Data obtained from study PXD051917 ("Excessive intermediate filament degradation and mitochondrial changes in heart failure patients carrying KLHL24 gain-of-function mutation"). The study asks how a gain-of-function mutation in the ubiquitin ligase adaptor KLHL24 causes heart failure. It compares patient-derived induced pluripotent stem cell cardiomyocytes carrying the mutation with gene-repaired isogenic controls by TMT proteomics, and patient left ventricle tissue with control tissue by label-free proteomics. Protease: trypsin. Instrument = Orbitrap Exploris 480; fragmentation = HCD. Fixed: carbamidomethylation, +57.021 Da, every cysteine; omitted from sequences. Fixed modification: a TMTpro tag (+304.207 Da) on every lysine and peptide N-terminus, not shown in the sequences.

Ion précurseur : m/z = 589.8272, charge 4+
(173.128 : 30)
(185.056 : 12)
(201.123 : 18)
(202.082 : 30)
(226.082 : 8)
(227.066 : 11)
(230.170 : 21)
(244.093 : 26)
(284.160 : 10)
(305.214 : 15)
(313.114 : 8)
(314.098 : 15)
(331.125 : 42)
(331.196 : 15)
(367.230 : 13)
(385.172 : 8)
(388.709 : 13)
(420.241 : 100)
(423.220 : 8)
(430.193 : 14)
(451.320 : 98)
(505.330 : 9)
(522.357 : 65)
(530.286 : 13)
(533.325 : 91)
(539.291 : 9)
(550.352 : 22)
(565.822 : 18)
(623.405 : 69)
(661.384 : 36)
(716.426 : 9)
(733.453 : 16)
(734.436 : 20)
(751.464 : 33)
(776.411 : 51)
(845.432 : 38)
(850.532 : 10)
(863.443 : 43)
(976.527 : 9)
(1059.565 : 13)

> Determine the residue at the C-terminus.
Lysine (K).

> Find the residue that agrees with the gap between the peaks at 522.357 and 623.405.
For a gap of 101.048, the match is threonine (T), with residue mass 101.048.

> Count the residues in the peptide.
16 amino acid residues.

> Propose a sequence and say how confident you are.
DIQDSLTVSNEVQTAK - 99%

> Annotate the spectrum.
420.241 [b1+], 451.320 [y1+], 533.325 [b2+], 623.405 [y3+], 522.357 [y2+], 776.411 [b4+], 863.443 [b5+], 331.125 [int(QDS)], 845.432 [b5-H2O+], 661.384 [b3+], 751.464 [y4+], 202.082 [int(SN)], 173.128 [int(SL-CO)], 244.093 [int(QD)], 734.436 [y4-NH3+], 201.123 [int(SL)], 733.453 [y4-H2O+], 305.214 [whole tag], 430.193 [int(VSNE)], 367.230 [y4-H2O++], 1059.565 [b7-H2O+], 850.532 [y5+], 976.527 [b6+], 505.330 [a2+], 313.114 [int(QDS-H2O)]

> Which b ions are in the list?
b1, b2, b3, b4, b5 and b6.

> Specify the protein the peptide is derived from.
F-actin-capping protein subunit alpha-2 (CAPZA2, P47755), residues 211 to 226.

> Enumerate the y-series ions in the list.
y1, y2, y3, y4 and y5.